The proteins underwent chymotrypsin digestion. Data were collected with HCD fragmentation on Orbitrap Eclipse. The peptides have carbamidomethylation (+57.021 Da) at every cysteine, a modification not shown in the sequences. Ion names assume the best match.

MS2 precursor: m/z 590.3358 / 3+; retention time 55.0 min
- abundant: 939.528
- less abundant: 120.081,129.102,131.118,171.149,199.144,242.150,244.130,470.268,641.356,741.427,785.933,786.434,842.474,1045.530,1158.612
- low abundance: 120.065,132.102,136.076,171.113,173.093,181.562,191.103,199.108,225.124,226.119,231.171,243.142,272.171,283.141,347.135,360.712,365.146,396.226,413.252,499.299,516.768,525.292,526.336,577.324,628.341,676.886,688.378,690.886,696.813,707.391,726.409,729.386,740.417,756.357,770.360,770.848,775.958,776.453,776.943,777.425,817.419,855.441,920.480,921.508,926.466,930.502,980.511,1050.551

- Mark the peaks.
  * 120.065 = y1+ +T
* 191.103 = y2+ +A
* 688.378 = y6+
* 817.419 = y7+ +E
* 930.502 = y8+ +L
* 1045.530 = y9+ +D
* 1158.612 = y10+ +I
* 729.386 = y13++ +GNK
* 785.933 = y14++ +L
* 199.144 = b2+ +VV
* 740.417 = b13++
* 173.093 = y2-H2O+
* 777.425 = y14-NH3++
* 171.149 = a2+
* 413.252 = internal LGNK
* 786.434 = y14++ isotope

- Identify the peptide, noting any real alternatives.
  VVLGNKIDLENRQVAT
Confidence: high, 99%